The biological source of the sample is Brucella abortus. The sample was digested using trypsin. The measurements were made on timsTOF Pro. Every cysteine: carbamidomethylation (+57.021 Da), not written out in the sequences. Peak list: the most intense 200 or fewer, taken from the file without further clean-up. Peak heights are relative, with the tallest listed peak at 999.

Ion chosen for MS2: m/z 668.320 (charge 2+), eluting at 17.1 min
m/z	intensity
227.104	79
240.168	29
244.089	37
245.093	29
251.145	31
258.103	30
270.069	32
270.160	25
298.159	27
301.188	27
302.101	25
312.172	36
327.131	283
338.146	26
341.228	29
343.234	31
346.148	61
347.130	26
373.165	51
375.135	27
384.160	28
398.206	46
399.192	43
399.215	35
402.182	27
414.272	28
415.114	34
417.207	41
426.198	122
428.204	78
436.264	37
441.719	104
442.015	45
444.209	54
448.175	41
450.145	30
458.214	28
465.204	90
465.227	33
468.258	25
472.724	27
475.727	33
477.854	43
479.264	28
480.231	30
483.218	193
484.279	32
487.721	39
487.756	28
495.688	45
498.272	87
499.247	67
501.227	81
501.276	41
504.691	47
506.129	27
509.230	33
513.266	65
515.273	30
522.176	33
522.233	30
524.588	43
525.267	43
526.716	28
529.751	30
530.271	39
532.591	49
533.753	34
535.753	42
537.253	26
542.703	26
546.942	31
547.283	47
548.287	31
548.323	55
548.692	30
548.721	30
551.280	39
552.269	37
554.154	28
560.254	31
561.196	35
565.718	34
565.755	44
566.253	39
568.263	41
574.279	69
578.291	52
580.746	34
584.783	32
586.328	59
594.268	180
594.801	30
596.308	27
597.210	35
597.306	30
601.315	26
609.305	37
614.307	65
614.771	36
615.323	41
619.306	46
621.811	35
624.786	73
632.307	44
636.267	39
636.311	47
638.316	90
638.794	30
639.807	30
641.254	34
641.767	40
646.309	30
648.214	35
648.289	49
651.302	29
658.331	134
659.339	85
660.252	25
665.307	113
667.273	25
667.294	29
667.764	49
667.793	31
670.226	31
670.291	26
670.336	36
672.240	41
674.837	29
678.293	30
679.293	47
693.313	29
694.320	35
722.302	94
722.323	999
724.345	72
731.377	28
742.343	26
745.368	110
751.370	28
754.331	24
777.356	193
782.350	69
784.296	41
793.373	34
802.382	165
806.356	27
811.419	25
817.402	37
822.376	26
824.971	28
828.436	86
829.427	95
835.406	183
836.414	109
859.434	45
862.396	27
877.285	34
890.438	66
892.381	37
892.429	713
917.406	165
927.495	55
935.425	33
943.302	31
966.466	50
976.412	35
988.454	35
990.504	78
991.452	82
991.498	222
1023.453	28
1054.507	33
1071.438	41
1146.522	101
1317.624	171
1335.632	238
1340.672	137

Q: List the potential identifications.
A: DGATVGIGAGQM[Oxidation]SR - very strong, 99%

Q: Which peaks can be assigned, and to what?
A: 537.25 [y4], 594.27 [y5 +G], 665.31 [y6 +A], 722.32 [y7 +G], 835.41 [y8 +I], 892.43 [y9 +G], 991.50 [y10 +V], 244.09 [b3 +DGA], 444.21 [b5 +TV], 501.23 [b6 +G], 614.31 [b7 +I], 648.29 [y6-NH3], 817.40 [y8-H2O], 828.44 [y9-CH4SO], 927.50 [y10-CH4SO], 327.13 [b4-H2O], 426.20 [b5-H2O], 483.22 [b6-H2O], 596.31 [b7-H2O], 1335.63 [precursor], 836.41 [y8 M+1]

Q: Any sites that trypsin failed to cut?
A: Missed cleavages: none.